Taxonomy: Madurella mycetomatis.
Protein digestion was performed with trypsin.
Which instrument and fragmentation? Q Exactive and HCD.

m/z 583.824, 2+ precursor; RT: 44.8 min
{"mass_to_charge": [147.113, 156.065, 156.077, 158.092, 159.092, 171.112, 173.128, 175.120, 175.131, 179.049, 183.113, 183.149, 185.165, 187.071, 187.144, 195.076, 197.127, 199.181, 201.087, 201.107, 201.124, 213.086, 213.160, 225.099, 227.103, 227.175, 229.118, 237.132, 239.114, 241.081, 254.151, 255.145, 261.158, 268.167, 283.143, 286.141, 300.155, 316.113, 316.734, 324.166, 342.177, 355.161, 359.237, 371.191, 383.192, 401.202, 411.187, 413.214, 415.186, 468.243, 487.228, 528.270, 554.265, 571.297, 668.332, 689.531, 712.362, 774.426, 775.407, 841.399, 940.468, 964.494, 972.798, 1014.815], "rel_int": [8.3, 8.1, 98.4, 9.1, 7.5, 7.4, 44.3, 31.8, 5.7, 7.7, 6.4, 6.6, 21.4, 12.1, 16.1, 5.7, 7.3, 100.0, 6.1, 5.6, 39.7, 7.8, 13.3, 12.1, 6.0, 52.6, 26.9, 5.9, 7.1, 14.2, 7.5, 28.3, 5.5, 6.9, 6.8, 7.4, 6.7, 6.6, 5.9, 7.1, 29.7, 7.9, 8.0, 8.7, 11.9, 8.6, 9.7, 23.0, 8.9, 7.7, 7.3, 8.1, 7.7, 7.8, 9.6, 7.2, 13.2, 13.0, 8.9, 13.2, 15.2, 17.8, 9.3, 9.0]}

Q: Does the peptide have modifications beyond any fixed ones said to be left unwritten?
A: None to report.

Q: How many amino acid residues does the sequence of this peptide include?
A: 11 residues in total.

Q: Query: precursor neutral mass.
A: 1165.633 Da, which is the difference m/z − 1.00728 multiplied by 2.

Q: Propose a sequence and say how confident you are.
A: ILVEEGLASVH (99%)

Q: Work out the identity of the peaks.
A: 156.08 [y1] | 255.15 [y2] | 342.18 [y3] | 413.21 [y4] | 712.36 [y7] | 841.40 [y8] | 940.47 [y9] | 227.18 [b2] | 324.17 [y3-18] | 199.18 [a2] | 300.16 [int(EGL)] | 316.11 [int(EEG)] | 371.19 [int(EGLA)]

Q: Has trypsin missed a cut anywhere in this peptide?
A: There are none.

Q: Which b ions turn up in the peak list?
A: b2.